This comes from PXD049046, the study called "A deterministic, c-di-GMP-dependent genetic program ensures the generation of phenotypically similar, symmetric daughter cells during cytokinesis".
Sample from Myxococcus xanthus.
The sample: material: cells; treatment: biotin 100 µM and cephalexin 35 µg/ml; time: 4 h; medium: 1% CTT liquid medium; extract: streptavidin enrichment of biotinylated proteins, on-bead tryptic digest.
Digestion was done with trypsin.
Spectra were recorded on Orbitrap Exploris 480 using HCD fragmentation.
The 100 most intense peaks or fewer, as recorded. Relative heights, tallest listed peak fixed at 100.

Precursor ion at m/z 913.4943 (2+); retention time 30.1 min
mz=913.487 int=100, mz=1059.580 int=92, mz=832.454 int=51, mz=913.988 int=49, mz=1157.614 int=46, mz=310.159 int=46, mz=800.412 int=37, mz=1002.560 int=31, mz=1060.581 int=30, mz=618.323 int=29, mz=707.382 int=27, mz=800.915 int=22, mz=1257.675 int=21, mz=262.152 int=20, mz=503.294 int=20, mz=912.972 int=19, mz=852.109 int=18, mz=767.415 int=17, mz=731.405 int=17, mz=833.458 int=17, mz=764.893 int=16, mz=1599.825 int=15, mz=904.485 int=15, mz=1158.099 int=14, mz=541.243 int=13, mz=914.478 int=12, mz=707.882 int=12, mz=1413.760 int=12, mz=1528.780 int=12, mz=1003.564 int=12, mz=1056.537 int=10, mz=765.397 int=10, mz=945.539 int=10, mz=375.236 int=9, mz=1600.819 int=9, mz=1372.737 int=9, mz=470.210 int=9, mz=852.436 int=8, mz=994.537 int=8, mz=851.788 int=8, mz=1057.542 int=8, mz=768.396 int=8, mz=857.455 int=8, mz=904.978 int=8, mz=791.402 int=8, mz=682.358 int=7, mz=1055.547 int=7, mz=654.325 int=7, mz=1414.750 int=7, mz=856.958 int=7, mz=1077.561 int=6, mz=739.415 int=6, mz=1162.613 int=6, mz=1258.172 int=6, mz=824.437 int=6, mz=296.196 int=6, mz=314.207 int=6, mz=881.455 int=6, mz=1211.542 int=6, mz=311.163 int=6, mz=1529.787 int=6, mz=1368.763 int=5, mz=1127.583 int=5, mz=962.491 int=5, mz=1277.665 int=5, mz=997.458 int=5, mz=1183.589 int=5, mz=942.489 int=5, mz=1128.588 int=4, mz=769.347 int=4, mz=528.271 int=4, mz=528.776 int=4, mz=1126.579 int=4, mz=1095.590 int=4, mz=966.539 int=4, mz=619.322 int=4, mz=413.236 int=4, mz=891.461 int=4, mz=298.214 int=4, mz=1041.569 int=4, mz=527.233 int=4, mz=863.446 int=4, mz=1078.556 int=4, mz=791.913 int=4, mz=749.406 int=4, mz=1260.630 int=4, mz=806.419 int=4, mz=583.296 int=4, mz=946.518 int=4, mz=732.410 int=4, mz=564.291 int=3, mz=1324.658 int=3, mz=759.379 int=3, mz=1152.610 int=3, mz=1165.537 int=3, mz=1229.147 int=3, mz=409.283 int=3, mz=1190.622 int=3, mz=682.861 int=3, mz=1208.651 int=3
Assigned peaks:
262.152 → y2
298.214 → b3
375.236 → y3
413.236 → b4
470.210 → internal-DK[Biotin]
503.294 → y4
527.233 → internal-DK[Biotin]G
541.243 → internal-ADK[Biotin]
618.323 → y5
619.322 → y5 iso1
654.325 → internal-LADK[Biotin]
707.382 → y11++
707.882 → y11++ iso1
731.405 → y6
732.410 → y6 iso1
739.415 → a5
749.406 → b5-H2O
764.893 → y12++
765.397 → y12++ iso1
767.415 → b5
791.402 → y13-H2O++
800.412 → y13++
800.915 → y13++ iso1
806.419 → b6-H2O
824.437 → b6
832.454 → y7
833.458 → y7 iso1
856.958 → y14++
857.455 → y14++ iso1
863.446 → b7-H2O
881.455 → b7
904.485 → parent-H2O++
945.539 → y8
994.537 → b8
1002.560 → y9
1003.564 → y9 iso1
1041.569 → y10-H2O
1059.580 → y10
1060.581 → y10 iso1
1095.590 → b9
1413.760 → y11
1528.780 → y12
1529.787 → y12 iso1
1599.825 → y13
1600.819 → y13 iso1
Top hit: LLADK[Biotin]GGITLDQLSR
ID confidence: fairly confident
Other candidates: none in contention
PTMs: biotinylation on K5
Chemical formula: C79H136N22O25S
Backbone bonds with an ion: 13 of 14
Observed mass: 1824.974 Da
Order not shown by the fragments: S14-R15